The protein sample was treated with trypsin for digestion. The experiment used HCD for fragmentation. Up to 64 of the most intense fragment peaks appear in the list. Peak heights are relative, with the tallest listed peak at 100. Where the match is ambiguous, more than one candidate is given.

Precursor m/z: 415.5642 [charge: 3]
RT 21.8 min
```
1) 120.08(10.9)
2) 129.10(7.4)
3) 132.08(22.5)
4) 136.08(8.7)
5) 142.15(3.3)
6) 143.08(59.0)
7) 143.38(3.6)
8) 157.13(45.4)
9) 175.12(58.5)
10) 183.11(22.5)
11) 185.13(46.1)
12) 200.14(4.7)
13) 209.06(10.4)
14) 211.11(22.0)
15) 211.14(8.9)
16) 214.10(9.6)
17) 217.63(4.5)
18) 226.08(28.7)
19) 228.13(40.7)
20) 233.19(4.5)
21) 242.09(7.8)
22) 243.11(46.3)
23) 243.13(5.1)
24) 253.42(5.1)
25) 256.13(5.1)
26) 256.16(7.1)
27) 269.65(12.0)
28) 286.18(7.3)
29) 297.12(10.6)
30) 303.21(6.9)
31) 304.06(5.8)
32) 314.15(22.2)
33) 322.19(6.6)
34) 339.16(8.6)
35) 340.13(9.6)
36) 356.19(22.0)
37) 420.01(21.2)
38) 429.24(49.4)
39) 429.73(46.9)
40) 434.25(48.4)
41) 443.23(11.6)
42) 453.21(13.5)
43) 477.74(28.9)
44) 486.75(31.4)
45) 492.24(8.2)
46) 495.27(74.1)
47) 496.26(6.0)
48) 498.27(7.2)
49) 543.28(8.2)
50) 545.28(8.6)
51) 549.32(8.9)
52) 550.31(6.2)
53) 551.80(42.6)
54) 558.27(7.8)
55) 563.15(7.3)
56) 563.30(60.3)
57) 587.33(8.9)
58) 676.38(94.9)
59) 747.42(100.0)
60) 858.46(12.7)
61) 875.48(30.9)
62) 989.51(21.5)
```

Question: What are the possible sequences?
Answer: AALNQALEMKR
Est. probability: 0.99

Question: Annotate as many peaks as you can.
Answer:
143.08: b2
157.13: internal AL-CO
175.12: y1
185.13: internal AL
200.14: internal LN-CO
217.63: y3^2+
228.13: internal LN
243.11: internal NQ
256.16: b3
286.18: y2-NH3
303.21: y2
314.15: internal NQA
356.19: internal LNQ
429.24: y7-H2O^2+
429.73: y7-NH3^2+
434.25: y3
486.75: y8-NH3^2+
495.27: y8^2+
498.27: b5
543.28: y9-NH3^2+
545.28: y4-H2O
551.80: y9^2+
563.30: y4
587.33: y10^2+
676.38: y5
747.42: y6
858.46: y7-NH3
875.48: y7
989.51: y8

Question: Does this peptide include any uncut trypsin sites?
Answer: 1 found, after K10.